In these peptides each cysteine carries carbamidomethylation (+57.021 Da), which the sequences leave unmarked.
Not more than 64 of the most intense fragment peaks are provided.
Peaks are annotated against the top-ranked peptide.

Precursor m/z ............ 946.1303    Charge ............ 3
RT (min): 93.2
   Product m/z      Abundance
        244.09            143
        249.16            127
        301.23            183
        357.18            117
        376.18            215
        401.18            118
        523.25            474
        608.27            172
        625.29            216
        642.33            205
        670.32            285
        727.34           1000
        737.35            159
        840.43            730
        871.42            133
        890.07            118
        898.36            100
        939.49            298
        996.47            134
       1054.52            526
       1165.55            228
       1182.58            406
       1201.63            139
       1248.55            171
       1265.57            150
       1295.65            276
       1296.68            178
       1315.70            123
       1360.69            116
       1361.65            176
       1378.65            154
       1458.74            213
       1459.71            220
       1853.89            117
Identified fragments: 376.18 is y3 +NDK | 523.25 is y4 +F | 670.32 is y5 +F | 727.34 is y6 +G | 840.43 is y7 +L | 939.49 is y8 +V | 1054.52 is y9 +D | 1182.58 is y10 +Q | 1295.65 is y11 +L | 1458.74 is y12 +Y | 401.18 is b4 | 642.33 is b6 +QI | 871.42 is b8 +TQ | 1265.57 is b12 | 1378.65 is b13 +L | 1165.55 is y10-NH3 | 625.29 is b6-NH3 | 1248.55 is b12-NH3 | 1361.65 is b13-NH3 | 244.09 is internal QD | 357.18 is internal LQD
Leading candidate: ANNTQITQSSYGLYLQDVLGFFNDK
Assignment confidence: almost certain
Calculated monoisotopic mass: 2835.3715 Da
Explained intensity: 77%
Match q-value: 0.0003
From protein: TonB-dependent siderophore receptor (PBR_0438, D8DUF8)
Species: Segatella baroniae
Stretches of unproven order: A1-T4, Q5-I6, T7-Q8, S9-G12, N23-K25

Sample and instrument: The sample was obtained from Segatella baroniae B14. Digestion was done with trypsin. Instrument: Q Exactive HF, HCD.